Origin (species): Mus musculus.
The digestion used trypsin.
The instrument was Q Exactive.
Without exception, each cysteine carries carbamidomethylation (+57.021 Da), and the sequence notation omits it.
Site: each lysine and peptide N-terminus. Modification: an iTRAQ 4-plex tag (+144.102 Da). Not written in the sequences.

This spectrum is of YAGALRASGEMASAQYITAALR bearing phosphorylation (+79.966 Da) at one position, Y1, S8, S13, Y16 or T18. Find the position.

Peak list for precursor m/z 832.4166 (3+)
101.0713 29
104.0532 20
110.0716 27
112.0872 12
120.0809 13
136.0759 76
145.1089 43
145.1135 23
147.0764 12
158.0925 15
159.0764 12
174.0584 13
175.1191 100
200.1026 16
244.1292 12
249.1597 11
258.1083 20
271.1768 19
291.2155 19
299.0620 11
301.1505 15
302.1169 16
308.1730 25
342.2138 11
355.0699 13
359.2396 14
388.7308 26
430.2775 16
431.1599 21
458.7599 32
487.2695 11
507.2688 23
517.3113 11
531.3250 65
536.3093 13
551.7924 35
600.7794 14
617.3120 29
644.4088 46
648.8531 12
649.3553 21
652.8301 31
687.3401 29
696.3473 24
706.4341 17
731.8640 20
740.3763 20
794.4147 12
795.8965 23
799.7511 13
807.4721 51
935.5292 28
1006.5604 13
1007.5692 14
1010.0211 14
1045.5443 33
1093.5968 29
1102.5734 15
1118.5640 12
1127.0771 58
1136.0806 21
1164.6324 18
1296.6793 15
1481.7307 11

The answer is S8, corresponding to YAGALRAS[+79.9663]GEMASAQYITAALR. Localization to S8 is in line with b10^2 at 600.7794, y10 at 1093.5968 and y11 at 1164.6324; localization to S13 is not. Localization to S8 is in line with b1 at 308.1730, b6^2 at 388.7308 and b4 at 507.2688; localization to Y1 is not. Ion evidence (y7 at 807.4721, y8 at 935.5292 and y10 at 1093.5968) fits S8, not Y16.

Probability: 0.99
What each peak is: 175.12 (y1); 359.24 (y3); 430.28 (y4); 531.33 (y5); 644.41 (y6); 807.47 (y7); 935.53 (y8); 1006.56 (y9); 1093.60 (y10); 1164.63 (y11); 1481.73 (y14); 687.34 (y19^3); 308.17 (b1); 507.27 (b4); 388.73 (b6^2); 600.78 (b10^2); 158.09 (y1-NH3); 271.18 (y2-NH3); 342.21 (y3-NH3); 1010.02 (y20-H3PO4^2); 1045.54 (y21-H3PO4^2); 458.76 (b8-H3PO4^2); 487.27 (b9-H3PO4^2); 1102.57 (b10-H3PO4); 551.79 (b10-H3PO4^2); 617.31 (b11-H3PO4^2); 652.83 (b12-H3PO4^2); 696.35 (b13-H3PO4^2); 731.86 (b14-H3PO4^2); 795.90 (b15-H3PO4^2); 799.75 (precursor-H3PO4^3); 159.08 (int. AS); 200.10 (int. AQ); 244.13 (int. TAA); 101.07 (Q immonium); 104.05 (M immonium); 112.09 (R-NH3 immonium); 136.08 (Y immonium); 145.11 (tag ion); 1007.57 (y9 M+1)